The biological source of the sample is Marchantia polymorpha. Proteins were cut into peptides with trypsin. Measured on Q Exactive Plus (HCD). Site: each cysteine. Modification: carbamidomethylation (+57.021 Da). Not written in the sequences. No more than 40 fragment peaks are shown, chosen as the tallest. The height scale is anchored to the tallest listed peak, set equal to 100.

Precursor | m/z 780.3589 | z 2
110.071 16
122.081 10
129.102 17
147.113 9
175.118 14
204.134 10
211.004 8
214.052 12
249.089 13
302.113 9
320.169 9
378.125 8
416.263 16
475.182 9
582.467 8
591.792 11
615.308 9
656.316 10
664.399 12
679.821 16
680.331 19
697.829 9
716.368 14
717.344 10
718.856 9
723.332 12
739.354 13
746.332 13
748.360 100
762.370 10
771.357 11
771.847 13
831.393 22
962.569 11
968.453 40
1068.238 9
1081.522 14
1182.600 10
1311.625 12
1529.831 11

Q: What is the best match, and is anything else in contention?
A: TM(ox)ETLHDQGDQIR - very high

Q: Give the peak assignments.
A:
- 175.12: y1 +R
- 416.26: y3 +QI
- 716.37: y6 +QGD
- 831.39: y7 +D
- 968.45: y8 +H
- 591.79: y10^2 +TL
- 1311.63: y11 +E
- 656.32: y11^2
- 249.09: b2 +TM(ox)
- 748.36: precursor-64^2
- 771.36: precursor-18^2
- 771.85: precursor-17^2
- 110.07: immonium H